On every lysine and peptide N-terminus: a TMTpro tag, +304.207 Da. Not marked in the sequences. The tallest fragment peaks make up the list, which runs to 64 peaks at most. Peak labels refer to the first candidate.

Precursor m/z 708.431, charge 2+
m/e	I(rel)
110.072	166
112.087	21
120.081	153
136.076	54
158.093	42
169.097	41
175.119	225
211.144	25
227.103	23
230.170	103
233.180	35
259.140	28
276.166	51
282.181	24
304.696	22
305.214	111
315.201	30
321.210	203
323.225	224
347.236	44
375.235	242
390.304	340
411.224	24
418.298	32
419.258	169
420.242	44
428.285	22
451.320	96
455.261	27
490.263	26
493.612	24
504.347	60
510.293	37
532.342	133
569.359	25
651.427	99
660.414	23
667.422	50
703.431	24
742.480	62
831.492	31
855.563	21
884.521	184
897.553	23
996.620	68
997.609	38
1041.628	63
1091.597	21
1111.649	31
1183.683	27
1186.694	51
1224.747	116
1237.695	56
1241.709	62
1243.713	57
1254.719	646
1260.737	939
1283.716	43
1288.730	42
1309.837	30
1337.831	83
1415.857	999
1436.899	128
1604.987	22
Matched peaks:
175.12 y1 +R
375.24 y3 +SL
897.55 y8
996.62 y9 +V
420.24 b1 +D
703.43 b4 +VLA
831.49 b5 +Q
1041.63 b7 +LP
158.09 y1-NH3
455.26 y4-NH3
1415.86 parent
112.09 Imm-R-NH3
305.21 cleaved tag
Sequence: DVLAQLPSLR 90%
Mods: only the fixed ones
Share of listed intensity explained: 28%
Bonds covered: 6 of 9
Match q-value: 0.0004
Protein's organism: Homo sapiens
Neutral mass: 1414.847 Da
Order not shown by the fragments: L3-A4, L6-P7, S8-L9

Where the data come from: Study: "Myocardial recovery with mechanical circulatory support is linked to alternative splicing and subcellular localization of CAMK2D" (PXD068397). The sample under study is from Homo sapiens. Heart tissue reduced/alkylated (TCEP, chloroacetamide), SP3 Lys-C/trypsin digestion, TiO2 then Fe-NTA phosphopeptide enrichment, TMTpro labelling, high-pH reversed-phase fractionation into 12 fractions, nanoLC C18 on Q Exactive HF-X, DDA top15 HCD. Proteolysis was carried out with trypsin. Acquisition was done on Q Exactive HF-X. The peak lists were processed by MaxQuant, which moves fragments of known charge to their 1+ m/z.